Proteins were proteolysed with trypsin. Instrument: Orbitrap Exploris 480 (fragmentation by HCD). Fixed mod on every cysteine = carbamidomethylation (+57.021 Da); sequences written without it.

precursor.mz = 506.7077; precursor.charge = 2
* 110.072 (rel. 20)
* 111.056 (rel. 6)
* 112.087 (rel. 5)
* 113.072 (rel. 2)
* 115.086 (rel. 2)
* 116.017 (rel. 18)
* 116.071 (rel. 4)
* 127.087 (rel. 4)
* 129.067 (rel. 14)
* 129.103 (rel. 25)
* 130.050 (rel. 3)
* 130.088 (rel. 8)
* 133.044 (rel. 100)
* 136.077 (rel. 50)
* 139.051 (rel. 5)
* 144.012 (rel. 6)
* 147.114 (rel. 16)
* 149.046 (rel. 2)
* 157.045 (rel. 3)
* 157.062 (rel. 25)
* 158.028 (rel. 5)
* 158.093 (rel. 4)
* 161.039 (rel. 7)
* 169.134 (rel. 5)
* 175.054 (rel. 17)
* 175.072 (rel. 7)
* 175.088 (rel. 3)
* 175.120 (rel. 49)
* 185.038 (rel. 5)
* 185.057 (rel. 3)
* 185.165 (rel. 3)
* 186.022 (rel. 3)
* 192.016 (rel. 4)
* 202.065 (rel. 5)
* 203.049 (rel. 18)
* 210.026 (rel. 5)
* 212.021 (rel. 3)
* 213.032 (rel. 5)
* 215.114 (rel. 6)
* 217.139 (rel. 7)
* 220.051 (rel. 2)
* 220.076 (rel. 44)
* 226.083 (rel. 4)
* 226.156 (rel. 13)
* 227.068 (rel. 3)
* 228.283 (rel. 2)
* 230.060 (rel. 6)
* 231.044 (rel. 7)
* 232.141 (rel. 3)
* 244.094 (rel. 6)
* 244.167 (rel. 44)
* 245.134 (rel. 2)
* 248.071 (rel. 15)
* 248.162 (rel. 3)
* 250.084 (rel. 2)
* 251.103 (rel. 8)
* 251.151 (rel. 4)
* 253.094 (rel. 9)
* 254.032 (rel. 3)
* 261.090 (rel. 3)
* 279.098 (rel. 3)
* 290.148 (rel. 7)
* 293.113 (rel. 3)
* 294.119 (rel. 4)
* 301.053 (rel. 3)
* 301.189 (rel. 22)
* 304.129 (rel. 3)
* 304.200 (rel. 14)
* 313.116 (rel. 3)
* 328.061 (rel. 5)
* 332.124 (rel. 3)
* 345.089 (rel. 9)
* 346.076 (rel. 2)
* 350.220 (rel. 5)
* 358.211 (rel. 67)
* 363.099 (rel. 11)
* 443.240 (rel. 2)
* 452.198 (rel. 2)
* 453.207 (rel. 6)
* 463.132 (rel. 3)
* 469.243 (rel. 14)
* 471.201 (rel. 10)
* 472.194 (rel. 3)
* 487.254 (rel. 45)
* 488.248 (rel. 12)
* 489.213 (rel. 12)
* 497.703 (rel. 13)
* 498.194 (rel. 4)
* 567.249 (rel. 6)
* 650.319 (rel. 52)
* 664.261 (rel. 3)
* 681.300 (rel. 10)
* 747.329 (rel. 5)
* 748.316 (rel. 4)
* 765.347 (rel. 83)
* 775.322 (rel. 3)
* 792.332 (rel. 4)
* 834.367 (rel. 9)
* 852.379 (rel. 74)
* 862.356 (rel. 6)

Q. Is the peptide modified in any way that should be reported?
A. None.

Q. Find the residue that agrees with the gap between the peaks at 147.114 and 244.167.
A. Between the peaks lies a gap of 97.053, matching proline (P), for which the residue mass is 97.053.

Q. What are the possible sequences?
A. CSDYEGGPK
Confidence: 0.99

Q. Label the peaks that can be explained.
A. y1 at 147.114, y2 at 244.167, y3 at 301.189, y4 at 358.211, y5 at 487.254, y6 at 650.319, y7 at 765.347, y8 at 852.379, b2 at 248.071, b3 at 363.099, y1-H2O at 129.103, y1-NH3 at 130.088, y2-H2O at 226.156, y5-H2O at 469.243, y7-H2O at 747.329, y7-NH3 at 748.316, y8-H2O at 834.367, b2-H2O at 230.060, b3-H2O at 345.089, a1 at 133.044, a2 at 220.076, precursor-H2O++ at 497.703, precursor-NH3++ at 498.194, int EGG-H2O at 226.083, int EGG at 244.094, int DY-CO at 251.103, int DY at 279.098, int YE at 293.113, Y immonium at 136.077

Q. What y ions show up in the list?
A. y1, y2, y3, y4, y5, y6, y7 and y8.

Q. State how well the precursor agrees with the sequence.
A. Against the calculated m/z of 506.7057, the error is +4.0 ppm.